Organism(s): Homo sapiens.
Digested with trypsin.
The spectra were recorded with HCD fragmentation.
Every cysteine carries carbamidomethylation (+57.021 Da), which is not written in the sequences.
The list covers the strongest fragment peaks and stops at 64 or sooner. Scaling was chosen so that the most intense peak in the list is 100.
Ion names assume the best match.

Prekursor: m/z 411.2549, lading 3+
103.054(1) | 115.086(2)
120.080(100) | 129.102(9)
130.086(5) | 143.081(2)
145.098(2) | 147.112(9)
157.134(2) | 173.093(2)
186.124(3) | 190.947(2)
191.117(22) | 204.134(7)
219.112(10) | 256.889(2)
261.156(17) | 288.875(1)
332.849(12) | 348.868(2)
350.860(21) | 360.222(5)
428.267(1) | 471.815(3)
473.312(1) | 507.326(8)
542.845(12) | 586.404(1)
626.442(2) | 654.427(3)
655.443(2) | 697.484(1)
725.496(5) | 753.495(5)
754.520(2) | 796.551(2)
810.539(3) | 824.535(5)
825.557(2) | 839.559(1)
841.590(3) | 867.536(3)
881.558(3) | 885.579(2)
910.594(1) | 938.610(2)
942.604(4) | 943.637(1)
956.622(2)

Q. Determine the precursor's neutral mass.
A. Neutral mass = 3 × (m/z − 1.00728) = 1230.743 Da.

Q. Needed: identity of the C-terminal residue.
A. K, lysine.

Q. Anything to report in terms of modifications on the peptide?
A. None to report.

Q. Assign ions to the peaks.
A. 115.086 int(AA-CO), 120.080 imm(F), 129.102 y1-H2O, 130.086 y1-NH3, 143.081 int(AA), 145.098 int(AT-CO), 147.112 y1, 173.093 int(AT), 186.124 y2-H2O, 191.117 a2, 204.134 y2, 219.112 b2, 261.156 y3, 360.222 y4, 473.312 y5, 507.326 y10 2+, 542.845 y11 2+, 824.535 y8-NH3, 942.604 y9

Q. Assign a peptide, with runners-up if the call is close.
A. FAATVRLLVGGK - 99%

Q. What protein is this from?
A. Signal transducer and activator of transcription 5A (STAT5A, P42229), residues 348 to 359; the same sequence is also encoded elsewhere (other genes: 1).

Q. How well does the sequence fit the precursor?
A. Theoretical m/z 411.2556; mass error -1.6 ppm.

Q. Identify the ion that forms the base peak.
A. m/z 120.080 represents imm(F), namely the immonium ion of phenylalanine.